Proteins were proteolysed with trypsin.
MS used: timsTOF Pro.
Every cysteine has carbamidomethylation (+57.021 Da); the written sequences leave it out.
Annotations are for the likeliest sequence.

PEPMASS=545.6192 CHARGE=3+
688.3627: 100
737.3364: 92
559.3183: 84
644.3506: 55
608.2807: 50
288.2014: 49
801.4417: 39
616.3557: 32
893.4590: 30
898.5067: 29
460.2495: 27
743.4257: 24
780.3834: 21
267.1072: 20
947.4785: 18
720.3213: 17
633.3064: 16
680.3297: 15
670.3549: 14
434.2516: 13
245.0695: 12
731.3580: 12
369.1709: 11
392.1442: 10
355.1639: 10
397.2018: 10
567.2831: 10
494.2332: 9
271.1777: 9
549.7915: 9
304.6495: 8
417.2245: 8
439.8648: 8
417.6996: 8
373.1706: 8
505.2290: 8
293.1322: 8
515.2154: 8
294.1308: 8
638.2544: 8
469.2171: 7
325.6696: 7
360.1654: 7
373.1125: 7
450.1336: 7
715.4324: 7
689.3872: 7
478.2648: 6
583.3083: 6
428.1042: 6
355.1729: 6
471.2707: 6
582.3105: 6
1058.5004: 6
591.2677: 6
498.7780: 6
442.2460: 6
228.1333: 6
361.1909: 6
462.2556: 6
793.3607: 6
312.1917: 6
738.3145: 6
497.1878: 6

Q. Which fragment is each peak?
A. int VQ = 228.13; b2 = 267.11; y2-NH3 = 271.18; y2 = 288.20; b6-H2O++ = 360.17; b6++ = 369.17; b7++ = 417.70; y4-H2O = 442.25; y4 = 460.25; int QWGP = 469.22; y9++ = 478.26; b4 = 494.23; y5 = 559.32; y6-H2O = 670.35; y6 = 688.36; b6-NH3 = 720.32; b6 = 737.34; y7 = 801.44; y8 = 898.51; b8 = 947.48; b9-H2O = 1058.50

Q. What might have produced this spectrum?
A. EHVQWGPLEVGDIR
Certainty: probable
Likely interfering peptide: RPYQVVLFDEIEK, charge 3, m/z 545.96; its peaks: b3 = 417.22; y5 = 633.31; b5 = 644.35; y7 = 893.46